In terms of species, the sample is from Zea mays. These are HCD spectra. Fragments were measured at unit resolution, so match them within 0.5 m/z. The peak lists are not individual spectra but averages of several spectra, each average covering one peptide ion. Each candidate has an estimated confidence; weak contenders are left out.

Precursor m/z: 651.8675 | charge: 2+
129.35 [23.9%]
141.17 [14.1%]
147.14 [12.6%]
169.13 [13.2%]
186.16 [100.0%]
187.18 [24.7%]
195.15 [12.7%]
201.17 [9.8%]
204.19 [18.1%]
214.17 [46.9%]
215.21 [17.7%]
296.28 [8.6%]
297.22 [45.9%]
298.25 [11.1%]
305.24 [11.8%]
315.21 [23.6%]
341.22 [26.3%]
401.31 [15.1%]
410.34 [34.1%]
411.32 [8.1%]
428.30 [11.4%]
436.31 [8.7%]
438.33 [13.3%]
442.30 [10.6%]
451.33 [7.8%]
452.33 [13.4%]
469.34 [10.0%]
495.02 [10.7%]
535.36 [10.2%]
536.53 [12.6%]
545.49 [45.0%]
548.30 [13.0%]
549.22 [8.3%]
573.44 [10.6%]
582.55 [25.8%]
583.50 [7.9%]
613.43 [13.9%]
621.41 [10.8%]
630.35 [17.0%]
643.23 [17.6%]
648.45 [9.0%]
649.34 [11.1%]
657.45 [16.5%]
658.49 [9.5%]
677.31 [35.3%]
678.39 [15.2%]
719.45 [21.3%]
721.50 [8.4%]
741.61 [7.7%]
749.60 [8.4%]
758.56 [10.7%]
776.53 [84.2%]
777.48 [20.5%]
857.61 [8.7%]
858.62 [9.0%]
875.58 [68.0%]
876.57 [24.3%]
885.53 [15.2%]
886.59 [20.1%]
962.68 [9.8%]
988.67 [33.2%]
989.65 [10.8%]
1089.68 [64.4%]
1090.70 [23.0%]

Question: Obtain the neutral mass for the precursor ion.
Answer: 1301.720 Da, the result of (m/z minus 1.00728) times 2.

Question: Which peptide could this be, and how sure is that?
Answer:
- NVTLVGHLQHGK - almost certain

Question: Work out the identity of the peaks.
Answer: y1+ (147.14), a2+ (186.16), y2+ (204.19), b2+ (214.17), b3-H2O+ (297.22), b3+ (315.21), y3+ (341.22), b4-H2O+ (410.34), b4+ (428.30), y8++ (438.33), y4-H2O+ (451.33), y4-NH3+ (452.33), y4+ (469.34), y9++ (495.02), y10++ (545.49), y6+ (719.45), b7+ (721.50), y7+ (776.53), y7+ 13C (777.48), y8+ (875.58), y8+ 13C (876.57), b9+ (962.68), y9+ (988.67), y9+ 13C (989.65), y10+ (1089.68), y10+ 13C (1090.70)

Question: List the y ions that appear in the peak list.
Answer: y1, y2, y3, y4, y6, y7, y8, y9 and y10.